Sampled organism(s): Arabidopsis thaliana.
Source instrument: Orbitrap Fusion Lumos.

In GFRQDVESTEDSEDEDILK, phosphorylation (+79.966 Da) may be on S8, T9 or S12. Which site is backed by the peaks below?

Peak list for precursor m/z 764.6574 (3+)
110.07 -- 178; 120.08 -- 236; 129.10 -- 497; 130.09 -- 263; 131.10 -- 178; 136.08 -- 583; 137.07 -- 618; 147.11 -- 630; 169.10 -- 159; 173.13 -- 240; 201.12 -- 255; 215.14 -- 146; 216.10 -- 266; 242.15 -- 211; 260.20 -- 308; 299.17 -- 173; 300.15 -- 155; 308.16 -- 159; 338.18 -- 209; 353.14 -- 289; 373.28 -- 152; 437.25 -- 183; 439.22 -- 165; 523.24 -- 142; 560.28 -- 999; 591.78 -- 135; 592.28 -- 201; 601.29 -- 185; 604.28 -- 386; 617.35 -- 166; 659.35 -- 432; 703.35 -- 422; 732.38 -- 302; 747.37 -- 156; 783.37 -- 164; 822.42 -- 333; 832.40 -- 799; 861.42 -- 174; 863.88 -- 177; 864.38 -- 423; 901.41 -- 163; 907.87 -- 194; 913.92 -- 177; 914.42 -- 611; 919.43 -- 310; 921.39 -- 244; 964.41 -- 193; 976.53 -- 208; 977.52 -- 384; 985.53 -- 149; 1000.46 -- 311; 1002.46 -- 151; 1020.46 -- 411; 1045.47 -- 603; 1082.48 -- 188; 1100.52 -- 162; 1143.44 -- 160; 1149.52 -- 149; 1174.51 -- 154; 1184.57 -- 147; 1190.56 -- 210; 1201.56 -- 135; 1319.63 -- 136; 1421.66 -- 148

Putting the modification on S12 matches y9 at 1143.44 and b10 at 1149.52; putting it on T9 does not. b8 at 919.43, y9 at 1143.44 and b10 at 1149.52 can be matched with the modification on S12, but not with it on S8. Localized to S12: GFRQDVESTEDS(ph)EDEDILK.

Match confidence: 0.99
Ions assigned: 120.08 [imm F]; 129.10 [y1-H2O]; 130.09 [y1-NH3]; 147.11 [y1]; 260.20 [y2]; 373.28 [y3]; 523.24 [y9-H3PO4^2+]; 604.28 [b5]; 617.35 [y5]; 703.35 [b6]; 732.38 [y6]; 832.40 [b7]; 861.42 [y7]; 901.41 [b8-H2O]; 919.43 [b8]; 1002.46 [b9-H2O]; 1045.47 [y9-H3PO4]; 1143.44 [y9]; 1149.52 [b10]; 1174.51 [y10-H3PO4]